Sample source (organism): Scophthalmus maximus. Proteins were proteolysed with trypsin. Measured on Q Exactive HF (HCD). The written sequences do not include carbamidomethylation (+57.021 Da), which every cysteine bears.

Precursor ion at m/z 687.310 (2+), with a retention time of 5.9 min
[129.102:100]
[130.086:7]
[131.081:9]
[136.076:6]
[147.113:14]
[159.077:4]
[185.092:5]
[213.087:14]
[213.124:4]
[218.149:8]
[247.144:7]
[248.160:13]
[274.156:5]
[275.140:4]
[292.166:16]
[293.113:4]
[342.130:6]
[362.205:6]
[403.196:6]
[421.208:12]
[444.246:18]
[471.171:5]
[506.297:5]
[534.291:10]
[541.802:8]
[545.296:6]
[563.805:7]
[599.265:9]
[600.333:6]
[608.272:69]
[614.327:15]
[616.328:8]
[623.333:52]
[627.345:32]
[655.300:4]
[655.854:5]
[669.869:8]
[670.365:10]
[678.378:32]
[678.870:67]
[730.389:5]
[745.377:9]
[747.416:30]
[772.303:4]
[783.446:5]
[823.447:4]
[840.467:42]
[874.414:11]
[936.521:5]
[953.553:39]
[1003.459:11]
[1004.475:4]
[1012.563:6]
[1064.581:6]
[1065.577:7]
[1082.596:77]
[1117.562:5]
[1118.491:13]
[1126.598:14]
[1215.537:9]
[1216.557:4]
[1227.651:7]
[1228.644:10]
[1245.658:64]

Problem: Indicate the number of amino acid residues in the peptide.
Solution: Length: 13 residues.

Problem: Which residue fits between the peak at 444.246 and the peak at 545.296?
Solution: The match is threonine (T): gap 101.050, residue mass 101.048.

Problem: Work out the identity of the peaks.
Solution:
| m/z | ion |
|---|---|
| 129.102 | y1-18 |
| 608.272 | y11^2 |
| 444.246 | y4 |
| 147.113 | y1 |
| 1118.491 | y10 |
| 1003.459 | y9 |
| 874.414 | y8 |
| 131.081 | a2 |
| 599.265 | y11-18^2 |
| 1215.537 | y11 |
| 745.377 | y7 |
| 218.149 | y2 |
| 616.328 | y6 |
| 130.086 | y1-17 |
| 342.130 | internal PDE |
| 545.296 | y5 |
| 471.171 | internal PDEE |
| 159.077 | b2 |

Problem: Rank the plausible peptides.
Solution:
1. SAPDEEEATPEAK: 99%

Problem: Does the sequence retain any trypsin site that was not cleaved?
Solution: The peptide contains none.

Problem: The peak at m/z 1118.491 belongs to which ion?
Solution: The ion y10 accounts for m/z 1118.491: the last 10 residues (DEEEATPEAK), charge 1+.